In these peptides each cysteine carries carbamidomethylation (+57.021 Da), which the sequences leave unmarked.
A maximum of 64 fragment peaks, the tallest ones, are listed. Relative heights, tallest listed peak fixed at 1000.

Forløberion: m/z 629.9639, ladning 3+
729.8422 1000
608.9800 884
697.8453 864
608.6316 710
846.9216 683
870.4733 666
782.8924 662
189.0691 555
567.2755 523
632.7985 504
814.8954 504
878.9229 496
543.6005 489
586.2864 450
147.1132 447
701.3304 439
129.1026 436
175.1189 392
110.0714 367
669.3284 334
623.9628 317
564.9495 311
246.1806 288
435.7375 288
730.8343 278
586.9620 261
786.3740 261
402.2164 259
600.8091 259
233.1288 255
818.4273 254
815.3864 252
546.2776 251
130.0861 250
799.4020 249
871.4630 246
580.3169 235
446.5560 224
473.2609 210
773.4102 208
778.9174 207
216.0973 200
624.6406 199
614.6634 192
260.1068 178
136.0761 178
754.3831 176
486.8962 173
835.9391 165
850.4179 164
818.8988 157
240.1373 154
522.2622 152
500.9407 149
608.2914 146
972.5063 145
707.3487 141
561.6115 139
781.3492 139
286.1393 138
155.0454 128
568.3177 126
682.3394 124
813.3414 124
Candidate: MGAGLGHGM[+15.9949]DRVGSEIER
Confidence: 99%
Calculated mass: 1886.8727 Da; Precursor mass error: -1.5 ppm; Explained intensity: 51%; Bond coverage: 9 of 17; Order taken from the database: G8-D10, R11-E17
Fragment annotation: 110.0714 = Imm-H, 175.1189 = y1, 189.0691 = b2, 260.1068 = b3, 473.2609 = y8++, 522.2622 = y9-NH3++, 543.6005 = y15+++, 567.2755 = y16+++, 586.2864 = y17+++, 608.6316 = precursor-CH4SO+++, 623.9628 = precursor-H2O+++, 632.7985 = y11++, 669.3284 = y12-CH4SO++, 697.8453 = y13-CH4SO++, 701.3304 = y12++, 729.8422 = y13++, 754.3831 = y14-CH4SO++, 782.8924 = y15-CH4SO++, 786.3740 = y14++, 814.8954 = y15++, 846.9216 = y17-CH4SO++, 850.4179 = y16++, 878.9229 = y17++

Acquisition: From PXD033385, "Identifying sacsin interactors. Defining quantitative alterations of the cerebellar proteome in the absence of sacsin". The study's record names Homo sapiens and Mus musculus. Conditions of this sample: strain: C57BL/6; material: cerebellum; genotype: wild type; extract: whole tissue lysate (8 M urea); method: Orbitrap Exploris 480. The protein sample was treated with trypsin for digestion. Fragmentation was done with HCD.